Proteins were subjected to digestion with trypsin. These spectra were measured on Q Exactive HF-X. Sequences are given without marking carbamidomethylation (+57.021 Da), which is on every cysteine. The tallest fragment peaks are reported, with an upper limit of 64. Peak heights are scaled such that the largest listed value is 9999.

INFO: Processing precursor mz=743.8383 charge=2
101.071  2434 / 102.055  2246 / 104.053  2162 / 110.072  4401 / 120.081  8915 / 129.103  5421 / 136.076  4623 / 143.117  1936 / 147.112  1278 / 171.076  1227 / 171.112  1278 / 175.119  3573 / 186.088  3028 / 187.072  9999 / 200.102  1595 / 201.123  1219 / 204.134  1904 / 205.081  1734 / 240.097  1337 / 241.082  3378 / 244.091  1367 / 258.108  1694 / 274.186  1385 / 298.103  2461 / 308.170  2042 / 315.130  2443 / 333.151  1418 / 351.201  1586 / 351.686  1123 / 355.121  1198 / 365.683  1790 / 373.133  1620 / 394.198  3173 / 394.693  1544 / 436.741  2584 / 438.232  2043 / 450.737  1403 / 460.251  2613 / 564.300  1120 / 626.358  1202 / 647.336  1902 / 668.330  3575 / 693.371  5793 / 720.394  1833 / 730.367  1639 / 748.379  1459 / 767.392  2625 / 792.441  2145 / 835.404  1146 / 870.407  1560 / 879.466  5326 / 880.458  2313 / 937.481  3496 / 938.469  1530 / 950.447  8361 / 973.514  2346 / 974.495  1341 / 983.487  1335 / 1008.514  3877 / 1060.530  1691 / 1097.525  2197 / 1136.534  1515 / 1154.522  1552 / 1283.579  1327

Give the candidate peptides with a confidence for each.
1. KLEEFTSDFGQEG (prob. 0.99)

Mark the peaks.
187.072 is y2-H2O, 120.081 is imm F, 950.447 is b8, 315.130 is y3-H2O, 101.071 is imm Q, 102.055 is imm E, 1097.525 is b9, 647.336 is b5, 365.683 is b6-H2O++, 205.081 is y2, 730.367 is b6-H2O, 373.133 is y4-NH3, 1154.522 is b10, 1136.534 is b10-H2O, 748.379 is b6, 333.151 is int. FGQ, 835.404 is b7

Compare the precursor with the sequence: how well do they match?
The error is -0.2 ppm relative to the theoretical m/z of 743.8385.

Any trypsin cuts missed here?
The number of missed sites is 1: after K1.

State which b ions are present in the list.
b5, b6, b7, b8, b9 and b10.

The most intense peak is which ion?
Assignment for m/z 187.072: y2-H2O, i.e. the last 2 residues (EG), charge 1+ after loss of water.